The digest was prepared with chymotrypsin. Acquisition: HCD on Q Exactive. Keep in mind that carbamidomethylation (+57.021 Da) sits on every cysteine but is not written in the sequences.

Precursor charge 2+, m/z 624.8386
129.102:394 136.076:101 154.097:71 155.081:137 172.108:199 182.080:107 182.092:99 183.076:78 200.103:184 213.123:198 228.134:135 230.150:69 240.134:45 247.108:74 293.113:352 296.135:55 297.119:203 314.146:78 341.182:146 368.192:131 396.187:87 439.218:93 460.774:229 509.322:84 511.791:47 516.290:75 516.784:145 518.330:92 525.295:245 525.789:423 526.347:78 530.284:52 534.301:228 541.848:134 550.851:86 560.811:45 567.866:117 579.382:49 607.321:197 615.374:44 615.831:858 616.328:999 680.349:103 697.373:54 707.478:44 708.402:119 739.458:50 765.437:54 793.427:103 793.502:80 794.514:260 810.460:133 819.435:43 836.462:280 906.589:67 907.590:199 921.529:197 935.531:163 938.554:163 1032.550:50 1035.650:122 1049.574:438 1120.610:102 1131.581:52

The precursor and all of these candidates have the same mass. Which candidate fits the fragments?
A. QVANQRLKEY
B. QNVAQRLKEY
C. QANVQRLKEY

It is C, QANVQRLKEY. Looking at matched b and y ions, we get 11 for A, 10 for B and 15 for C.

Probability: 99%
Explained peaks: 182.080 [y1]; 439.218 [y3]; 708.402 [y5]; 836.462 [y6]; 935.531 [y7]; 1049.574 [y8]; 525.295 [y8^2]; 1120.610 [y9]; 560.811 [y9^2]; 200.103 [b2]; 314.146 [b3]; 697.373 [b6]; 810.460 [b7]; 938.554 [b8]; 534.301 [b9^2]; 293.113 [y2-H2O]; 819.435 [y6-NH3]; 1032.550 [y8-NH3]; 516.290 [y8-H2O^2]; 182.092 [b2-H2O]; 183.076 [b2-NH3]; 296.135 [b3-H2O]; 297.119 [b3-NH3]; 396.187 [b4-NH3]; 680.349 [b6-NH3]; 793.427 [b7-NH3]; 921.529 [b8-NH3]; 460.774 [b8-H2O^2]; 525.789 [b9-NH3^2]; 172.108 [a2]; 615.831 [prec-H2O^2]; 616.328 [prec-NH3^2]; 228.134 [int. VQ]; 526.347 [int. QRLK]; 136.076 [imm Y]